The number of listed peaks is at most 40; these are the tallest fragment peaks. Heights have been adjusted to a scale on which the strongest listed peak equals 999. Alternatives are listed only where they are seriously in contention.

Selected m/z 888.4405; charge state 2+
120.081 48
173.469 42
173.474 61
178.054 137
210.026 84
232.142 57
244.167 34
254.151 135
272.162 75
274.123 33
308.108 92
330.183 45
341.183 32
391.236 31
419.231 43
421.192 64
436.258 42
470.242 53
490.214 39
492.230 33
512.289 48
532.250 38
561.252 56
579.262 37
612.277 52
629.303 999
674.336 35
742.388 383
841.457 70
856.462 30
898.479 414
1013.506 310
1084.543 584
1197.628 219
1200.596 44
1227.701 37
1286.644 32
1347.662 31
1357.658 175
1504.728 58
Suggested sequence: ASIFC(+57.02)IADGVLPGNEGR (confidence 0.99)
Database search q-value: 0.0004 | Source protein: Alanine--tRNA ligase (alaS, Q1PYI8) | Protein positions: 285-301 | Order not fixed by the main ion series: A1-I3, G13-E15, G16-R17
Annotation:
120.081 48 imm F
173.469 42 n/a
173.474 61 n/a
178.054 137 n/a
210.026 84 n/a
232.142 57 y2
244.167 34 a3
254.151 135 b3-H2O
272.162 75 b3
274.123 33 int. C(+57.02)I
308.108 92 int. FC(+57.02)
330.183 45 n/a
341.183 32 n/a
391.236 31 a4
419.231 43 b4
421.192 64 int. IFC(+57.02)
436.258 42 n/a
470.242 53 n/a
490.214 39 n/a
492.230 33 int. FC(+57.02)IA
512.289 48 n/a
532.250 38 y5
561.252 56 b5-H2O
579.262 37 b5
612.277 52 y6-NH3
629.303 999 y6
674.336 35 b6-H2O
742.388 383 y7
841.457 70 y8
856.462 30 n/a
898.479 414 y9
1013.506 310 y10
1084.543 584 y11
1197.628 219 y12
1200.596 44 n/a
1227.701 37 n/a
1286.644 32 n/a
1347.662 31 n/a
1357.658 175 y13
1504.728 58 y14

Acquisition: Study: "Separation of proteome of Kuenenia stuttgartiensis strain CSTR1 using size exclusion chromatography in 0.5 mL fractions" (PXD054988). The biological material was derived from Candidatus Kuenenia stuttgartensis. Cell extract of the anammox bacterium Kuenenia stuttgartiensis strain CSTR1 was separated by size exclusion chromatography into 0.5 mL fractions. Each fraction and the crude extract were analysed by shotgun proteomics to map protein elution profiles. Conditions of this sample: run type: fraction series; strain: CSTR1; material: cell extract; extract: size exclusion fraction F18 (0.5 mL); fraction: F18. Digest: trypsin. Instrument used: Orbitrap Fusion. Fragmentation used: HCD.